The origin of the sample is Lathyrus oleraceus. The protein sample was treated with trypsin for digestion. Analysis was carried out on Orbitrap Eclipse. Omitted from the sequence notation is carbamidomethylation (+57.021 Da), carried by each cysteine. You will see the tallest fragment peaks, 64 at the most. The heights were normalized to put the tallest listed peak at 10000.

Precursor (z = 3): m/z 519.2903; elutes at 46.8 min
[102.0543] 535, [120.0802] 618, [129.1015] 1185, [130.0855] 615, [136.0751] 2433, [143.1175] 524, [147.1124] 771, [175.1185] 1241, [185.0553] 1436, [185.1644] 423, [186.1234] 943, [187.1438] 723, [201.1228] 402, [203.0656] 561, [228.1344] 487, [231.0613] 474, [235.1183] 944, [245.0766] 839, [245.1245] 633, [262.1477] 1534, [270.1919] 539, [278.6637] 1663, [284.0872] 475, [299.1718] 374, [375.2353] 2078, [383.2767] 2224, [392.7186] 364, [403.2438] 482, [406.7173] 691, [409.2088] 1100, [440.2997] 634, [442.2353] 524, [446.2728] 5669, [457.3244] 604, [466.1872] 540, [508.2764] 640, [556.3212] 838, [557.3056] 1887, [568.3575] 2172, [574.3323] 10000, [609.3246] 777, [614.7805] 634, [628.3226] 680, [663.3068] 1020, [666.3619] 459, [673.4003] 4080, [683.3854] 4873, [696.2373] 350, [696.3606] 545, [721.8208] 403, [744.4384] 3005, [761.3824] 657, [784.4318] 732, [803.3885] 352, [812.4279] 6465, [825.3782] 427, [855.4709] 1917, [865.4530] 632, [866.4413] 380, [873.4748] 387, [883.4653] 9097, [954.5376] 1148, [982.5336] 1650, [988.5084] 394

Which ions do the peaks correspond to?
175.1185  y1
375.2353  y3
446.2728  y4
574.3323  y5
673.4003  y6
744.4384  y7
873.4748  y8
988.5084  y9
270.1919  b2
383.2767  b3
440.2997  b4
568.3575  b5
683.3854  b6
812.4279  b7
406.7173  b7++
883.4653  b8
442.2353  b8++
982.5336  b9
245.1245  y2-NH3
556.3212  y5-H2O
557.3056  y5-NH3
278.6637  y5-H2O++
855.4709  y8-H2O
666.3619  b6-NH3
865.4530  b8-H2O
866.4413  b8-NH3
784.4318  a7
954.5376  a9
201.1228  IS internal
228.1344  VQ internal
245.0766  DE internal
299.1718  IGQ internal
102.0543  E immonium

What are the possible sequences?
  RIIGQDEAVQAISR (0.99)

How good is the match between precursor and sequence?
The expected m/z is 519.2899, making the error +0.8 ppm.